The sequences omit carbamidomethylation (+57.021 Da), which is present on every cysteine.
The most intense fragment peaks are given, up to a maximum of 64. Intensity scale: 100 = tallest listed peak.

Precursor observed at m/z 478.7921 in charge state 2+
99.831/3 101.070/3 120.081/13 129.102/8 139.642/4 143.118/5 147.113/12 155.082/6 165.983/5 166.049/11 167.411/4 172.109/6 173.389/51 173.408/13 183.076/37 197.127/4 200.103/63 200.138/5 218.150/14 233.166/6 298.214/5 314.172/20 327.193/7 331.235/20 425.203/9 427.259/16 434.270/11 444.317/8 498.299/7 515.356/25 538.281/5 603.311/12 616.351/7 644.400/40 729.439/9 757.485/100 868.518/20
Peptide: AQLEALLAK
Reliability: 99%
Calculated mass: 955.5702 Da; Precursor error: -0.6 ppm; Source protein: Fe/S biogenesis protein NfuA (nfuA2, A0A0D8FQ83); Organism: Ferrimicrobium acidiphilum; Measured neutral mass: 955.570 Da
Fragment matches:
- 757.485: y7
- 200.103: b2
- 644.400: y6
- 183.076: b2-NH3
- 515.356: y5
- 331.235: y3
- 868.518: y8-NH3
- 314.172: int(LEA)
- 427.259: int(LEAL)
- 218.150: y2
- 147.113: y1
- 434.270: y8-H2O(2+)
- 425.203: b4-NH3
- 129.102: y1-H2O
- 444.317: y4
- 172.109: a2
- 298.214: int(ALL)
- 200.138: y2-H2O
- 101.070: Q immonium

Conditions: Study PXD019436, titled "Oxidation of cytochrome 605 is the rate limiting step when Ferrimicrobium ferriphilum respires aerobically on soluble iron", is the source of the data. Biological source: Ferrimicrobium acidiphilum DSM 19497. Sample details: run type: fraction series; strain: DSM 19497; material: cells; fraction: basic reverse phase fraction 09. The digest was prepared with trypsin. Instrument: Orbitrap Fusion; fragmentation: HCD.